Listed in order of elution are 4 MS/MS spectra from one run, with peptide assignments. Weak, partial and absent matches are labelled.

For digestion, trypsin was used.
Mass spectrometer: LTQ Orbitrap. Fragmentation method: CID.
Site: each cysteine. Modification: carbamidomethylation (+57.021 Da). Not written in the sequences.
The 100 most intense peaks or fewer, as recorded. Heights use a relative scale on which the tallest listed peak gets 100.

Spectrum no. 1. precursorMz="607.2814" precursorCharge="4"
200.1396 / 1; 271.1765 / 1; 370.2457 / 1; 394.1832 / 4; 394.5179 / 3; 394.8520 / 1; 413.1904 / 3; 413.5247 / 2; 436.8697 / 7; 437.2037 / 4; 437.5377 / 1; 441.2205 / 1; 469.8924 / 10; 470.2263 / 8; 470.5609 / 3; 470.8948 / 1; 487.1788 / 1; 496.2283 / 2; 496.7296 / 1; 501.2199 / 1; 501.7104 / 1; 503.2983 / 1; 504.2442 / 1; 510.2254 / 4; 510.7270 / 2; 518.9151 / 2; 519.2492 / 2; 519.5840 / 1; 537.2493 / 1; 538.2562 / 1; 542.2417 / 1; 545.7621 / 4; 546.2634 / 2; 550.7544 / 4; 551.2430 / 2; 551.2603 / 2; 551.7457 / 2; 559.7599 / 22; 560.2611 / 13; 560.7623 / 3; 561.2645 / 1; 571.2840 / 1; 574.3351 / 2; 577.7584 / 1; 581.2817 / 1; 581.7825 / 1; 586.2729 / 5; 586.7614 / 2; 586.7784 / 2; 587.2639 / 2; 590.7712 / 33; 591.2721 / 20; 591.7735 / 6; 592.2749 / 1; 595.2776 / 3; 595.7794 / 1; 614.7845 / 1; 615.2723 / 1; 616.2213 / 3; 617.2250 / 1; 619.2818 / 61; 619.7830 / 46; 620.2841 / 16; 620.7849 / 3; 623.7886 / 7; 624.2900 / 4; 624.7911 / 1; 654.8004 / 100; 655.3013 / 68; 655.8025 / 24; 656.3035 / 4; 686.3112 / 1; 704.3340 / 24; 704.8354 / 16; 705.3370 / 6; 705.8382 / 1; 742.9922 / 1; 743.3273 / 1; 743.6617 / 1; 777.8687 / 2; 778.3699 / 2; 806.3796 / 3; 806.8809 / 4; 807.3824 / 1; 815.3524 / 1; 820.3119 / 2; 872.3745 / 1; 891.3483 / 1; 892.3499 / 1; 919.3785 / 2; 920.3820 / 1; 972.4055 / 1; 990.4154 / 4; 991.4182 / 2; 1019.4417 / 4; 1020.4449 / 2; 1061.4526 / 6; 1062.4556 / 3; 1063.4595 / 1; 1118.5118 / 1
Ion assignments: -
Candidates, best first: unknown

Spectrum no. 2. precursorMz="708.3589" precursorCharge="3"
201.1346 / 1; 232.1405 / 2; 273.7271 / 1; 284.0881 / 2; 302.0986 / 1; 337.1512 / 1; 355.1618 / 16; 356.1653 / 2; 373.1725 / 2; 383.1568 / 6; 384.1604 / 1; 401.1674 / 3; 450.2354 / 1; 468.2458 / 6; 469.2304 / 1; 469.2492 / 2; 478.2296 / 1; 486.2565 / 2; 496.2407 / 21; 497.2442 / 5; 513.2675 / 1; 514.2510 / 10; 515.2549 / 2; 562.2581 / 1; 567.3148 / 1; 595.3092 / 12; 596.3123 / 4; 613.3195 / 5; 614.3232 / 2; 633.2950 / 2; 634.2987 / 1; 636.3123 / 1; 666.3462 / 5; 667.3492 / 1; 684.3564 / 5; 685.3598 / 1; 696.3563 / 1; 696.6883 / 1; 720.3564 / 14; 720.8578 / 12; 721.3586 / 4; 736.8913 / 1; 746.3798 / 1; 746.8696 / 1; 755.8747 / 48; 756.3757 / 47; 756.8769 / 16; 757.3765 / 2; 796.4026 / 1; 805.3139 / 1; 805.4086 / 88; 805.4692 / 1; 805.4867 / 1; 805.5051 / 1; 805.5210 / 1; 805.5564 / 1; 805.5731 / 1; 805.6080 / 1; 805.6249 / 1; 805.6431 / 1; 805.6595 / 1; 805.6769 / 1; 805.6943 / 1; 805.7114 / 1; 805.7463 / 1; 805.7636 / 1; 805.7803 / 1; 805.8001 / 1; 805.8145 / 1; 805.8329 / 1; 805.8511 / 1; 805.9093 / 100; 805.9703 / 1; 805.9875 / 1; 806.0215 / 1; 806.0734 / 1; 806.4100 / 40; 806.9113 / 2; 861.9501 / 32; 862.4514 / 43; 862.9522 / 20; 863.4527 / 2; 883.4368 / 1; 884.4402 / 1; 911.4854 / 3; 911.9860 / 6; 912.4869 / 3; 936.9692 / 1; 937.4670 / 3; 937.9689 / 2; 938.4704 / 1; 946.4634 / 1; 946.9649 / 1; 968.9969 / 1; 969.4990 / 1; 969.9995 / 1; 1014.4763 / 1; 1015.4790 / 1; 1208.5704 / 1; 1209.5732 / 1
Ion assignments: -
Candidates, best first: no reliable match

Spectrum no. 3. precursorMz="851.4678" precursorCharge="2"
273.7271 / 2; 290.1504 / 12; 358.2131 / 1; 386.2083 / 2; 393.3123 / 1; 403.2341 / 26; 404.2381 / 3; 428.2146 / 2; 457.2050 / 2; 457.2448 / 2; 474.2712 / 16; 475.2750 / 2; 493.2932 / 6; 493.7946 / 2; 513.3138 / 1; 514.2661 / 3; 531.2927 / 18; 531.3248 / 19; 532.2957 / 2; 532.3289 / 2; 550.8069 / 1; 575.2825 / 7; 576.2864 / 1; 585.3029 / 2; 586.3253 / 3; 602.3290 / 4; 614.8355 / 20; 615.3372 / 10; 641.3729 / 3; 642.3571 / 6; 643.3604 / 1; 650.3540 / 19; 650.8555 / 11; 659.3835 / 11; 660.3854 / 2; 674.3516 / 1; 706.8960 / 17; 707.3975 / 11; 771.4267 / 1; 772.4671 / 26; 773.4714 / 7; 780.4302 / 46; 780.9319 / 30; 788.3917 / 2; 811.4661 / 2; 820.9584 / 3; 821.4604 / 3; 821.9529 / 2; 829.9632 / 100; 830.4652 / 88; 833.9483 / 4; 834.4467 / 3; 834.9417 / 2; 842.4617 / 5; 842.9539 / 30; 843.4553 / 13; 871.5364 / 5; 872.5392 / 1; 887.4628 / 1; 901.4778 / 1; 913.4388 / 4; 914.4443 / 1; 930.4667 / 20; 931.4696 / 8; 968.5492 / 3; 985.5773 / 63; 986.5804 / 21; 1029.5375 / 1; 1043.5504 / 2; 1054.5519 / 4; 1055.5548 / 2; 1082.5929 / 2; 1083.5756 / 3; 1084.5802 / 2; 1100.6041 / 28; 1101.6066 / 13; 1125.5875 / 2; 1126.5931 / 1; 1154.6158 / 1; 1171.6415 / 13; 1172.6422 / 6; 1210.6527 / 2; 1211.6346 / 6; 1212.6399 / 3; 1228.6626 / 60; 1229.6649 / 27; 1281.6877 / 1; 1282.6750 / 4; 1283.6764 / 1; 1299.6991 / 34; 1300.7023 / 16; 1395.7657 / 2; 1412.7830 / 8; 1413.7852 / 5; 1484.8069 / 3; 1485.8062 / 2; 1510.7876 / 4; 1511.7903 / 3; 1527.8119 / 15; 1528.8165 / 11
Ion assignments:
y2: 290.1504
y3: 403.2341
y4: 531.3248
y5: 659.3835
y6: 772.4671
b8: 930.4667
b9: 1043.5504
b11: 1299.6991
b11²⁺: 650.3540
b12: 1412.7830
b12²⁺: 706.8960
b13: 1527.8119
y3-NH3: 386.2083
y4-H2O: 513.3138
y5-H2O: 641.3729
y5-NH3: 642.3571
b8-NH3: 913.4388
b11-H2O: 1281.6877
b11-NH3: 1282.6750
b12-NH3: 1395.7657
b13-NH3: 1510.7876
precursor-H2O²⁺: 842.4617
precursor-NH3²⁺: 842.9539
y3 isotope: 404.2381
y4 isotope: 532.3289
y5-NH3 isotope: 643.3604
b11²⁺ isotope: 650.8555
y5 isotope: 660.3854
b12²⁺ isotope: 707.3975
y6 isotope: 773.4714
precursor-NH3²⁺ isotope: 843.4553
b8-NH3 isotope: 914.4443
b8 isotope: 931.4696
b11-NH3 isotope: 1283.6764
b11 isotope: 1300.7023
b12 isotope: 1413.7852
b13-NH3 isotope: 1511.7903
b13 isotope: 1528.8165
Candidates, best first:
1. LGLKEEEMLQKLDR - 90%

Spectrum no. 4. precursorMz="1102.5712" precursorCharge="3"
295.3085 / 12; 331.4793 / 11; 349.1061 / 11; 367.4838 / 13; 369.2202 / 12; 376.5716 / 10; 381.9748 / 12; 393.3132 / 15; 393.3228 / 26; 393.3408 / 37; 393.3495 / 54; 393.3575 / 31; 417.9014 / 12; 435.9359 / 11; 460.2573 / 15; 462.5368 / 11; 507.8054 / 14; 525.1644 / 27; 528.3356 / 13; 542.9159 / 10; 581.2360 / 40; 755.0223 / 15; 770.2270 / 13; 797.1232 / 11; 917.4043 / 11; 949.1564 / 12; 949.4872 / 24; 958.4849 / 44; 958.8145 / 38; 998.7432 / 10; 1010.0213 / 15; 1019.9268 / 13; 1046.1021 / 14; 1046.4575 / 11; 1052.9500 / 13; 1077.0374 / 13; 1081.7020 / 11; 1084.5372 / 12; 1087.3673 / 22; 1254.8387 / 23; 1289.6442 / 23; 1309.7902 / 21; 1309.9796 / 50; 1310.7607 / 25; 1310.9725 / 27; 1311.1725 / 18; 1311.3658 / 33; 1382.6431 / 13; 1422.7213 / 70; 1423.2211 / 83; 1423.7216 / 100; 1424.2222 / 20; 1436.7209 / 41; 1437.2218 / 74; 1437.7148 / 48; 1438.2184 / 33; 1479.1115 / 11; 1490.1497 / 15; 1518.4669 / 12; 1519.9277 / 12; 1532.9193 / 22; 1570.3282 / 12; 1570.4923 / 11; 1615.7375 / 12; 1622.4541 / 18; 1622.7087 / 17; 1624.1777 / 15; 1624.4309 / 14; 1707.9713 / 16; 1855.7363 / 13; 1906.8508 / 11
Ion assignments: -
Candidates, best first: unknown